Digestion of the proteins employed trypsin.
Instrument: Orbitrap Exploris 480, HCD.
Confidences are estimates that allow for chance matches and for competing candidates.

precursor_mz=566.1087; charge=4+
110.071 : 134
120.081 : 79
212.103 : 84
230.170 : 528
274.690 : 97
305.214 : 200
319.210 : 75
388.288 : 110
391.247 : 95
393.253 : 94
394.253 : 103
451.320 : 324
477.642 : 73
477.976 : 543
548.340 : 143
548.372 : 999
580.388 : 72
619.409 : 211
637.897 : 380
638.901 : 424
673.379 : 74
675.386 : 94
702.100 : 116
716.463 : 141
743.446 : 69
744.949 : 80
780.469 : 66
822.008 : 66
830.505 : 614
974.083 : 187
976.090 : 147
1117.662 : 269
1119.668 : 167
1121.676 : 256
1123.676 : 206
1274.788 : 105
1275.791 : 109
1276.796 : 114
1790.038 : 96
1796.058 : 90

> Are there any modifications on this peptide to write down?
Yes, report a TMTpro tag on the N-terminus, a TMTpro tag on K1, a TMTpro tag on K3 and a TMTpro tag on K9.

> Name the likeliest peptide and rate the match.
1. (+304.21)-K(+304.21)FK(+304.21)DPNAPK(+304.21) [99%]

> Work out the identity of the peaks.
451.320 [y1], 548.372 [y2], 274.690 [y2 2+], 619.409 [y3], 830.505 [y5], 716.463 [b4 2+], 477.976 [b4 3+], 822.008 [b6 2+], 548.340 [b6 3+], 212.103 [internal-PN], 120.081 [Imm-F], 305.214 [tag ion]

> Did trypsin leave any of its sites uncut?
2 left uncut: after K1 and K3.